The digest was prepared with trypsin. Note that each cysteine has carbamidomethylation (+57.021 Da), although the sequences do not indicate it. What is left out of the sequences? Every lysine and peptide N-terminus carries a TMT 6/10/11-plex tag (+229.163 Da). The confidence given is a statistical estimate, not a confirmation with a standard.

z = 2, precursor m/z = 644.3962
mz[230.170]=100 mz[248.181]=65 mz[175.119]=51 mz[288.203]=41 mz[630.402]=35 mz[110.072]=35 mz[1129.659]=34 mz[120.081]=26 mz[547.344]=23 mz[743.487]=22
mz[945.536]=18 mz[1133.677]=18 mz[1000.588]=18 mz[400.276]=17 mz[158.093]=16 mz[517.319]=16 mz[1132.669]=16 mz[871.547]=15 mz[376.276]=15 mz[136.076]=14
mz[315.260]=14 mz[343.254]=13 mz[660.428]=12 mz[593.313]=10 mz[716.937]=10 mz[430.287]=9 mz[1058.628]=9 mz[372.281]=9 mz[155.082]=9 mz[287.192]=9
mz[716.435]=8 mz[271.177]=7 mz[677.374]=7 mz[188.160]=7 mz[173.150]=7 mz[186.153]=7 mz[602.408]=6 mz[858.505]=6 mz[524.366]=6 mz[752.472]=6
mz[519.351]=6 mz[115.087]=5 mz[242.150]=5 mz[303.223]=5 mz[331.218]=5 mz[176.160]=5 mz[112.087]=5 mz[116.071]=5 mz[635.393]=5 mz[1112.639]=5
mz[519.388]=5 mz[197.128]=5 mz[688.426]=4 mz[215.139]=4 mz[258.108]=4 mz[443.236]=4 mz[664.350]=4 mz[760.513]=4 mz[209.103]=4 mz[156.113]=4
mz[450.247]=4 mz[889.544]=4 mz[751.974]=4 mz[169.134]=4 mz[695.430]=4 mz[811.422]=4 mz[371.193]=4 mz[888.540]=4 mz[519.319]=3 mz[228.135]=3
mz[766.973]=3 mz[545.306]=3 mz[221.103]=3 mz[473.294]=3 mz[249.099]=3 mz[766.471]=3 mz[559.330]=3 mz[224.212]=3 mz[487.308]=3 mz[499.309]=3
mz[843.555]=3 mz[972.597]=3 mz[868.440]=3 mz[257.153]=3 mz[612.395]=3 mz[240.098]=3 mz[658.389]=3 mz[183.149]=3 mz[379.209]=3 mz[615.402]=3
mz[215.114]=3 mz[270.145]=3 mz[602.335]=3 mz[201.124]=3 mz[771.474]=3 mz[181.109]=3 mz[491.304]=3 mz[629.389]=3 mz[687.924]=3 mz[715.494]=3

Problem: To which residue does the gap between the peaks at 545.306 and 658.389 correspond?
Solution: Spacing 113.083 -> leucine or isoleucine (L/I), residue mass 113.084.

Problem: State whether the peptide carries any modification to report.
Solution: None to report.

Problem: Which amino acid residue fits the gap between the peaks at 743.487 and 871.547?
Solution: Observed difference: 128.060. Matching residue: glutamine (Q). Residue mass: 128.059.

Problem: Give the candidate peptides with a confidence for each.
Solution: LSSLLQEIR (confidence 0.99)

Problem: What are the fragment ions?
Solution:
immonium R-NH3: 112.087
y1-NH3: 158.093
y1: 175.119
whole tag: 230.170
y2-NH3: 271.177
y2: 288.203
a1: 315.260
b1: 343.254
internal LQE: 371.193
b2: 430.287
b3-H2O: 499.309
b3: 517.319
y4: 545.306
a4: 602.408
b4-H2O: 612.395
b4: 630.402
p-H2O^2: 635.393
y5: 658.389
a5: 715.494
b5: 743.487
y6: 771.474
a6: 843.555
y7: 858.505
b6: 871.547
y8: 945.536
a7: 972.597
b7: 1000.588

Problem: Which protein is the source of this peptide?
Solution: Uncharacterized protein (Synpcc7942_0013, Q31SC4), residues 17 to 25.

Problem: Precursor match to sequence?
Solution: Error +1.4 ppm vs. calculated m/z 644.3953.

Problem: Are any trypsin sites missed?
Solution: Count: 0.